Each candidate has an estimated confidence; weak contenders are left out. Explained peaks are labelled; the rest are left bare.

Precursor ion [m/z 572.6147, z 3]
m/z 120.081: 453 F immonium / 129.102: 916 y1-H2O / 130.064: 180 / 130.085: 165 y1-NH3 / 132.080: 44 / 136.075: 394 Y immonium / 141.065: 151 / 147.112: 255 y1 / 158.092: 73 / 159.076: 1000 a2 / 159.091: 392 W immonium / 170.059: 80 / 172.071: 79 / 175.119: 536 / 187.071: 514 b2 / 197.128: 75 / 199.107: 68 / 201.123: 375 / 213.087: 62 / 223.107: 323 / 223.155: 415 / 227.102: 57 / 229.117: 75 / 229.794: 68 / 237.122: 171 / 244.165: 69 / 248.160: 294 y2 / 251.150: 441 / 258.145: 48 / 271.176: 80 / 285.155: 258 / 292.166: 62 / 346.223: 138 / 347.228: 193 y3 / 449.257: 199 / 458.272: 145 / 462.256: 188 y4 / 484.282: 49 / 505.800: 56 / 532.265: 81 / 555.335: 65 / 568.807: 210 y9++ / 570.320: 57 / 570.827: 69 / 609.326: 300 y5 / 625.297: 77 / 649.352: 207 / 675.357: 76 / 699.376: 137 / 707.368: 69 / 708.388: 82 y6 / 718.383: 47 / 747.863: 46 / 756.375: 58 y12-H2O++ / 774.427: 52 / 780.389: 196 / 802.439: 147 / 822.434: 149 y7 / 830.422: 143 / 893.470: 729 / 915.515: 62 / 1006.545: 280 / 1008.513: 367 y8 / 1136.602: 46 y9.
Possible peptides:
* DAETYKWNVFDVTK (0.99)
PTMs: none
Molecular formula: C79H114N18O25
Precursor error: +1.2 ppm
Intensity explained: 46%
Bond coverage: 10 of 13
From protein: Peroxisomal catalase (Q9XZD5)
Location: 277-290
Neutral mass: 1714.822 Da

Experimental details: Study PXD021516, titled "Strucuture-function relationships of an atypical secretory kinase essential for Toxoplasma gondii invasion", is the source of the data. Sample organism: Toxoplasma gondii GT1. Toxoplasma gondii tachyzoites with the rhoptry kinase RON13 knocked down were compared with parental parasites. RON4 was immunoprecipitated and analysed by mass spectrometry to study the RON complex. The study aims to show how RON13 affects phosphorylation and invasion. Protein cleavage by trypsin. Mass spectrometer used: Q Exactive Plus.